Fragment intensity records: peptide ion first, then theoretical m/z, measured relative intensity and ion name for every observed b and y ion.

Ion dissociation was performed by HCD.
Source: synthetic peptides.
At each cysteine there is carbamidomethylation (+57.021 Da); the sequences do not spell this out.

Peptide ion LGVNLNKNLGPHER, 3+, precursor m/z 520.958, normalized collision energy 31
(171.113,185) b2, (175.119,146) y1, (269.640,164) y4^2+, (270.181,81) b3,
(298.151,163) y5^2+, (304.162,44) y2, (354.693,27) y6^2+, (384.224,78) b4,
(441.220,79) y3, (475.762,119) y8^2+, (512.301,34) b10^2+, (532.783,262) y9^2+,
(538.273,435) y4, (589.325,292) y10^2+, (595.295,636) y5, (646.347,819) y11^2+,
(695.881,217) y12^2+, (708.379,199) y6, (724.392,1000) y13^2+, (822.422,217) y7,
(853.489,115) b8, (950.517,106) y8, (1064.560,78) y9

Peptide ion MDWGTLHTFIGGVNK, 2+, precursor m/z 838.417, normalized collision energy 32
(147.113,501) y1, (247.075,243) b2, (261.156,1000) y2, (360.224,159) y3,
(417.246,126) y4, (474.267,679) y5, (490.175,212) b4, (587.351,268) y6,
(715.383,521) y13^2+, (734.420,247) y7, (765.364,102) b14^2+, (772.896,142) y14^2+,
(835.467,540) y8, (841.366,238) b7, (942.414,128) b8, (972.526,852) y9,
(1085.610,185) y10, (1089.482,108) b9, (1202.566,269) b10, (1243.679,206) y12,
(1259.588,92) b11, (1316.609,202) b12, (1415.678,219) b13

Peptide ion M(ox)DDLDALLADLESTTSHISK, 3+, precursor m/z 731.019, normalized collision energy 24
(147.113,95) y1, (234.145,248) y2, (263.070,485) b2, (347.229,75) y3,
(378.097,500) b3, (430.727,99) y8^2+, (484.288,121) y4, (491.181,153) b4,
(495.249,64) y9^2+, (551.791,117) y10^2+, (571.320,134) y5, (606.208,167) b5,
(609.304,140) y11^2+, (644.823,345) y12^2+, (672.367,200) y6, (677.245,163) b6,
(701.365,566) y13^2+, (757.907,351) y14^2+, (773.415,177) y7, (790.329,414) b7,
(793.425,451) y15^2+, (850.939,1000) y16^2+, (860.447,543) y8, (903.413,177) b8,
(907.481,431) y17^2+, (922.915,37) b17^2+, (964.994,585) y18^2+, (974.450,84) b9,
(979.457,32) b18^2+, (989.490,515) y9, (1022.508,304) y19^2+, (1089.477,237) b10,
(1102.574,112) y10, (1202.561,34) b11, (1217.601,244) y11, (1288.638,182) y12,
(1401.722,69) y13, (1514.806,18) y14

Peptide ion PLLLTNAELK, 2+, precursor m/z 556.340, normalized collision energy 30
(147.113,233) y1, (211.144,919) b2, (260.197,164) y2, (324.228,397) b3,
(389.239,49) y3, (437.312,59) b4, (460.277,49) y4, (574.320,97) y5,
(675.367,485) y6, (788.451,492) y7, (852.483,53) b8, (901.535,1000) y8,
(1014.619,268) y9

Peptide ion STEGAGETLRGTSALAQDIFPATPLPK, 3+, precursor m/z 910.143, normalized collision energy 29
(147.113,48) y1, (189.087,94) b2, (244.166,383) y2, (318.130,20) b3,
(362.224,144) y7^2+, (375.151,45) b4, (435.758,30) y8^2+, (446.188,63) b5,
(454.302,376) y4, (530.257,25) b11^2+, (555.350,81) y5, (580.781,25) b12^2+,
(613.843,17) y11^2+, (624.297,44) b13^2+, (626.387,37) y6, (632.252,22) b7,
(659.815,103) b14^2+, (716.357,78) b15^2+, (723.440,1000) y7, (751.876,64) b16^2+,
(815.905,43) b17^2+, (870.508,787) y8, (873.419,254) b18^2+, (929.961,39) b19^2+,
(983.592,220) y9, (1002.485,84) b10, (1003.495,48) b20^2+, (1049.089,44) y20^2+,
(1098.619,310) y10, (1142.121,136) y22^2+, (1160.554,61) b12, (1177.639,44) y23^2+,
(1206.150,64) y24^2+, (1226.678,158) y11, (1247.586,37) b13, (1270.671,36) y25^2+,
(1297.715,133) y12, (1318.623,159) b14, (1431.707,166) b15, (1502.745,163) b16,
(1745.830,25) b18